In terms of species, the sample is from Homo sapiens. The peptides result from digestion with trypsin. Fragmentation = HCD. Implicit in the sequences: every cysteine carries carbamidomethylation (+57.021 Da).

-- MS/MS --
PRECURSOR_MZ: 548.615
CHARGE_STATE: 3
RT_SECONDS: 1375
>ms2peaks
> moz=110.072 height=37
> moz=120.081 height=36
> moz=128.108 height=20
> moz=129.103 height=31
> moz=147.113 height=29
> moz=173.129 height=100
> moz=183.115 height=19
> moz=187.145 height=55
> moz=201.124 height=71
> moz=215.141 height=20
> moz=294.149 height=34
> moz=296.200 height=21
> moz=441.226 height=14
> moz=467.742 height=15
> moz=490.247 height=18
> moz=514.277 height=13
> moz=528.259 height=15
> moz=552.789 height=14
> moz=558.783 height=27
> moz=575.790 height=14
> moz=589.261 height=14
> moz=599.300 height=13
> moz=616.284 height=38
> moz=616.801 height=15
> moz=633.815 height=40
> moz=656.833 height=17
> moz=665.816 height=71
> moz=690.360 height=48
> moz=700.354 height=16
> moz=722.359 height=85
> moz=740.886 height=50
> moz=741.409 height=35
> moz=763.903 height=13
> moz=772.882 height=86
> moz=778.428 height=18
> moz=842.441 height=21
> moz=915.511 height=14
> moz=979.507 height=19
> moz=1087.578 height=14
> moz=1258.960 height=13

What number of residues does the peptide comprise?
It has 15 residues.

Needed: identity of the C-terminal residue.
K (lysine).

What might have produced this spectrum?
VTIVDHHAATASFM[+15.9949]K
Probability correct: 0.90

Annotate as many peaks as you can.
y1 +K 147.113; y2 +M[+15.9949] 294.149; y11++ 616.284; y12++ +V 665.816; y13++ +I 722.359; y14++ +T 772.882; b2 +VT 201.124; y1-H2O 129.103; y12-CH4SO++ 633.815; y13-CH4SO++ 690.360; y14-CH4SO++ 740.886; b2-H2O 183.115; b3-H2O 296.200; a2 173.129; int TI-CO 187.145; int TI 215.141; immonium H 110.072; immonium F 120.081

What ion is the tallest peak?
For m/z 173.129, the assignment is a2: the first 2 residues (VT), charge 1+, minus CO.